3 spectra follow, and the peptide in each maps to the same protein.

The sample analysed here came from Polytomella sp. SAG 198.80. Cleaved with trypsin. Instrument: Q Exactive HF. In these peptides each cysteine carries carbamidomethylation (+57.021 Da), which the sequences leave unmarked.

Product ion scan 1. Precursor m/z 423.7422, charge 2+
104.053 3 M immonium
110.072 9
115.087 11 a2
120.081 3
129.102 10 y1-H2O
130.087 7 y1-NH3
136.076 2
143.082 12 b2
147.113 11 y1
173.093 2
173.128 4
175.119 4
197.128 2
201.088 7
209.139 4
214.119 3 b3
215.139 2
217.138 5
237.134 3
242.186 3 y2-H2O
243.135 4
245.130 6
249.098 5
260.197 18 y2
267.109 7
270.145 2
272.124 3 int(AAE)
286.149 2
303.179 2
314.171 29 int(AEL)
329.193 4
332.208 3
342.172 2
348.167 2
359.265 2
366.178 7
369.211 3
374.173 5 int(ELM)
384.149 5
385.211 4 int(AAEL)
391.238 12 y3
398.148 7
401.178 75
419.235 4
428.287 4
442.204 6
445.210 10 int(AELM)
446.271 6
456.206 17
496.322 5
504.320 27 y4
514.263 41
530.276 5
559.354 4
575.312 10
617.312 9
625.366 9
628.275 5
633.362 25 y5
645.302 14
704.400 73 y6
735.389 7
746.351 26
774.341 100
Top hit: AAAELMLK, 0.99

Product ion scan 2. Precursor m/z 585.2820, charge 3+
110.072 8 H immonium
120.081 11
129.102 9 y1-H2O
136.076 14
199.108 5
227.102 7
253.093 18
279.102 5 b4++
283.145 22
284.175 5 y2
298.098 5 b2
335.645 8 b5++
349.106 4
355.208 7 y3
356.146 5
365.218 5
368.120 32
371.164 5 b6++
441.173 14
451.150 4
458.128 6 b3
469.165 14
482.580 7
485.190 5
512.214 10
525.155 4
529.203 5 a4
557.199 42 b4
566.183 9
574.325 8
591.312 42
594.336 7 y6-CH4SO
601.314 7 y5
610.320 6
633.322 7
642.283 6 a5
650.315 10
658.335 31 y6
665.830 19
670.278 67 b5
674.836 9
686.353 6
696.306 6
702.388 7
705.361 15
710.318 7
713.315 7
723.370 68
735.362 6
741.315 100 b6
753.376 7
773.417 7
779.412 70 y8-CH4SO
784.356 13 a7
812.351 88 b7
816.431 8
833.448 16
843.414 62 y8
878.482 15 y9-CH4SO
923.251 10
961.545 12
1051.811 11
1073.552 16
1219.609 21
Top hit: HCCVLAAVGQGM(+15.99)VAHK, 0.99
Probable second peptide in the scan: FYPEEEKNKPEFAK, charge 3, m/z 585.96; its peaks: y3 365.218, y5 591.312, y7 833.448, y8 961.545

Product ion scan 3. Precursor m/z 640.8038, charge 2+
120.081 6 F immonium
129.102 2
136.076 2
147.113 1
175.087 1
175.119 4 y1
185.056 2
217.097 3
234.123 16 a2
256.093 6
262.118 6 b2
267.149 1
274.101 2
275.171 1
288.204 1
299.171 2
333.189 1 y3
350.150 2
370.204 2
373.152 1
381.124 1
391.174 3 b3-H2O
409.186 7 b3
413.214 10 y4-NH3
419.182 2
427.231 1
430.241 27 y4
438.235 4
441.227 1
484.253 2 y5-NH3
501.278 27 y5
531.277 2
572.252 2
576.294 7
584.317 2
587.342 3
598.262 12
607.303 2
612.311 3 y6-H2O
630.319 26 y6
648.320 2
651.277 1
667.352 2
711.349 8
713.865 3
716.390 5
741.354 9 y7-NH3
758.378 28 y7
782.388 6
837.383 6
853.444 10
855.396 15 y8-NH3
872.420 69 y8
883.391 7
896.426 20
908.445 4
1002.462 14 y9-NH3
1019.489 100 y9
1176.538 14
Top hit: NFFNQEAPGTR, 0.99

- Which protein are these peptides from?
  ACT domain-containing protein (PPAR00522_LOCUS12570, A0A7S0V0Y4, Polytomella parva).

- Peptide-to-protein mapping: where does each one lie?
  AAAELMLK (105-112), NFFNQEAPGTR (378-388), HCCVLAAVGQGMVAHK (494-509).

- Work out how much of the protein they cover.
  Coverage 4% (35/922 residues).